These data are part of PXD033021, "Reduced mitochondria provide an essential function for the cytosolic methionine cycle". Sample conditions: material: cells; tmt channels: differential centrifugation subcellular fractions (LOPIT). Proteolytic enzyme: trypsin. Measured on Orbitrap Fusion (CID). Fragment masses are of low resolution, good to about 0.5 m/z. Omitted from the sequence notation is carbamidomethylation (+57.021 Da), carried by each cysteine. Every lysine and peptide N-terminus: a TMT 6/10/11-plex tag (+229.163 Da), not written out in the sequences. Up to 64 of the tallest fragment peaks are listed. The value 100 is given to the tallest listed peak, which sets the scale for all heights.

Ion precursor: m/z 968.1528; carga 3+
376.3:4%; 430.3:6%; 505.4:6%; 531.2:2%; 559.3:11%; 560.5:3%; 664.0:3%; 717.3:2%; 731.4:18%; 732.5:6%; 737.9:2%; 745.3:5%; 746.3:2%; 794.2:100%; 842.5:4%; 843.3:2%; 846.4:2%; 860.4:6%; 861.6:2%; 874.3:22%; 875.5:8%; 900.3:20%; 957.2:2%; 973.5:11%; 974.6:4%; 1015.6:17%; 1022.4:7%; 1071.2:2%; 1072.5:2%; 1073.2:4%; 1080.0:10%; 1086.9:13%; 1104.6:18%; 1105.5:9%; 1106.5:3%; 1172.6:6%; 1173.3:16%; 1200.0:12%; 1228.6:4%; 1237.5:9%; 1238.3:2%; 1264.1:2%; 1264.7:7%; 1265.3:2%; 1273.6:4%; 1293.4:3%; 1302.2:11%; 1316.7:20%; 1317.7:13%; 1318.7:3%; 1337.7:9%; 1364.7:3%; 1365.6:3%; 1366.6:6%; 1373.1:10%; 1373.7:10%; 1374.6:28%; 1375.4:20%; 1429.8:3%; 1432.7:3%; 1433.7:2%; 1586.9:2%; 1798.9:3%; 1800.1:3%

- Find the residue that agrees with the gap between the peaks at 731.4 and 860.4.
  The gap equals 129.0 and corresponds to glutamate (E), which has a residue mass of 129.0.

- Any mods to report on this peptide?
  No reportable modification.

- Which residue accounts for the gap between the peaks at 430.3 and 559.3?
  gap=129.0; residue=glutamate (E); residue mass=129.0

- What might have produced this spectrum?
  AEEWEVMPDLFFYREPEEK
Match confidence: almost certain, 99%

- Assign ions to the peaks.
  794.2 = y10^2 | 874.3 = b5 | 900.3 = y12^2 | 1316.7 = b9 | 731.4 = y4 | 1104.6 = b7 | 1317.7 = b9 iso1 | 1086.9 = b15^2 | 1200.0 = b17^2 | 559.3 = b3 | 973.5 = b6 | 1080.0 = y15^2 | 1237.5 = y17^2 | 1105.5 = b7 iso1 | 875.5 = b5 iso1 | 505.4 = y2 | 430.3 = b2 | 860.4 = y5 | 1172.6 = y16^2 | 732.5 = y4 iso1 | 745.3 = b4 | 376.3 = y1 | 974.6 = b6 iso1 | 1798.9 = y12 | 1800.1 = y12 iso1 | 1429.8 = b10 | 664.0 = y8^2 | 1264.1 = b18^2 | 531.2 = a3 | 746.3 = b4 iso1 | 1586.9 = y10 | 861.6 = y5 iso1